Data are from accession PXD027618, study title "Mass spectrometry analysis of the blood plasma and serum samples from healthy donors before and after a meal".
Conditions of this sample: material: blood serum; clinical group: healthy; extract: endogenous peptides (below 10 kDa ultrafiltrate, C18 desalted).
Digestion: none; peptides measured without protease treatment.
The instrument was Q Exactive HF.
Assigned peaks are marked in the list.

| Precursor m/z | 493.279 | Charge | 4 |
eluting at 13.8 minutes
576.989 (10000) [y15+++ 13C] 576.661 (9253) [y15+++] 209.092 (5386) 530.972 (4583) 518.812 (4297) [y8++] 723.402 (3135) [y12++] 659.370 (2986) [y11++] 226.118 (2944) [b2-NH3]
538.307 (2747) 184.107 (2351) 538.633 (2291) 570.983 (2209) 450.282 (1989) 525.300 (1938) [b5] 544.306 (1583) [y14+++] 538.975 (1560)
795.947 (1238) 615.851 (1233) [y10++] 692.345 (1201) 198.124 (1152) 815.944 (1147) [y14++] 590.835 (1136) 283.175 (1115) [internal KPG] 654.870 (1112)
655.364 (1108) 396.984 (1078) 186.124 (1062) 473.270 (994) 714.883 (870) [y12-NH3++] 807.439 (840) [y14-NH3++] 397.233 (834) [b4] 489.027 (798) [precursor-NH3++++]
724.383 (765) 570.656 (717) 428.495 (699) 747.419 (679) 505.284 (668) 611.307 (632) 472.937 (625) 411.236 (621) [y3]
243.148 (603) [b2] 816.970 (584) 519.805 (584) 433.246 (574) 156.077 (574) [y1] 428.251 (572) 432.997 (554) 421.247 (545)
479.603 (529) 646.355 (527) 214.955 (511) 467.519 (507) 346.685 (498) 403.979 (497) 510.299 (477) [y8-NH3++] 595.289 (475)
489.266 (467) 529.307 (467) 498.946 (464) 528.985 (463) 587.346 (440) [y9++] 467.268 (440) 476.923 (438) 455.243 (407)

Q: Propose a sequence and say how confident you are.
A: NKPGKQSGHPKFPRVRH
Probability: 99%

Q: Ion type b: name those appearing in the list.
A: b2, b4 and b5.